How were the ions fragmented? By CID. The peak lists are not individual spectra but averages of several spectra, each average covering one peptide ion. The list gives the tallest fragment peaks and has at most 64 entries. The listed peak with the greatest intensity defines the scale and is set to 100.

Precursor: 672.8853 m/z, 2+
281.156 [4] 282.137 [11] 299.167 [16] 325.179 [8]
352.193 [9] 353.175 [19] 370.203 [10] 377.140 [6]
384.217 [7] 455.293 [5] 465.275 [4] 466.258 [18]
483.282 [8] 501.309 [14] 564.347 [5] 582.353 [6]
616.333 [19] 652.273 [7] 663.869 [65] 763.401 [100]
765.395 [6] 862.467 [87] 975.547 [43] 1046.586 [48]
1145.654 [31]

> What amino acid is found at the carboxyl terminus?
Arginine, written R.

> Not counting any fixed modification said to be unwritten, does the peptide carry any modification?
No.

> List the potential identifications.
#1 QAVALVFDNVIR: 99%

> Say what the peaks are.
b3-H2O at 281.156, b3-NH3 at 282.137, b3 at 299.167, b4-H2O at 352.193, b4-NH3 at 353.175, b4 at 370.203, internal FDN at 377.140, a5 at 455.293, b5-H2O at 465.275, b5-NH3 at 466.258, b5 at 483.282, y4 at 501.309, b6-H2O at 564.347, b6 at 582.353, y5 at 616.333, parent-H2O++ at 663.869, y6 at 763.401, y7 at 862.467, y8 at 975.547, y9 at 1046.586, y10 at 1145.654